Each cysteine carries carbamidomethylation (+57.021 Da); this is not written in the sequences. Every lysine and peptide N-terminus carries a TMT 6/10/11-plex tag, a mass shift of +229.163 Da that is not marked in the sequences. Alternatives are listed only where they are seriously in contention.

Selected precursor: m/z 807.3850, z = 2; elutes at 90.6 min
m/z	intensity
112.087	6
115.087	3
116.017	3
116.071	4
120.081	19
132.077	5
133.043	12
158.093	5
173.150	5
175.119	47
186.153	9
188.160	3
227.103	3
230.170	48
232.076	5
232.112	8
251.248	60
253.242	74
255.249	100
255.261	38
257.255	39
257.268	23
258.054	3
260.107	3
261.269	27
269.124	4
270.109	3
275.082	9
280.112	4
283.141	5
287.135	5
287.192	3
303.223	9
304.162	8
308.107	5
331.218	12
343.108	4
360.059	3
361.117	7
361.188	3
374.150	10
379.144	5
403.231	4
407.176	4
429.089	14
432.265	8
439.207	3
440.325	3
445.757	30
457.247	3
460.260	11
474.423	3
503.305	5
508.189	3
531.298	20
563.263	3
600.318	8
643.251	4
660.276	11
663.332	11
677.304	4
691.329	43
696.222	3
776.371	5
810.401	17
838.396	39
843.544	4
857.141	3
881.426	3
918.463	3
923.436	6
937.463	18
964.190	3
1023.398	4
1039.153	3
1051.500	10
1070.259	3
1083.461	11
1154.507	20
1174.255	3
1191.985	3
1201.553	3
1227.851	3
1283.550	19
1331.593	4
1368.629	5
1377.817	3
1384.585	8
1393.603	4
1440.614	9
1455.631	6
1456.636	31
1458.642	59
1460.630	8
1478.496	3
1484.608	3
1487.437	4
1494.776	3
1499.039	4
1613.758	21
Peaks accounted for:
230.170: tag ion
175.119: y1
691.329: b4
838.396: b5
1613.758: parent
531.298: b3
1154.507: y9
1283.550: y10
120.081: immonium F
937.463: b6
810.401: a5
133.043: immonium C(cam)
331.218: b1
460.260: b2
663.332: a4
1083.461: y8
660.276: y5-NH3
374.150: internal VNC
1051.500: b7
303.223: a1
304.162: y2
432.265: a2
361.117: internal EAC
112.087: immonium R-NH3
923.436: y7
379.144: internal ACF
158.093: y1-NH3
776.371: y6
287.135: y2-NH3
503.305: a3
343.108: internal EAC-H2O
403.231: y3
407.176: internal CFV
677.304: y5
563.263: y4
508.189: internal EACF
361.188: internal FVN
Proposed peptide: TEACFVNCVER (almost certain, 99%)
Molecular formula: C64[13C]4H109N18[15N]O22S2; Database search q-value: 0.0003; Organism: Cyprinodon variegatus

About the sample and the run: The sample was prepared from Cyprinodon variegatus. Recorded for this sample: run type: fraction series; material: liver; sex: male; TMT mix: 5 ethinyl estradiol 100 ng/L pools and 5 solvent control (DMSO) pools; time: 7 days exposure. The enzyme used for digestion was trypsin. The mass spectrometer was LTQ Orbitrap Elite.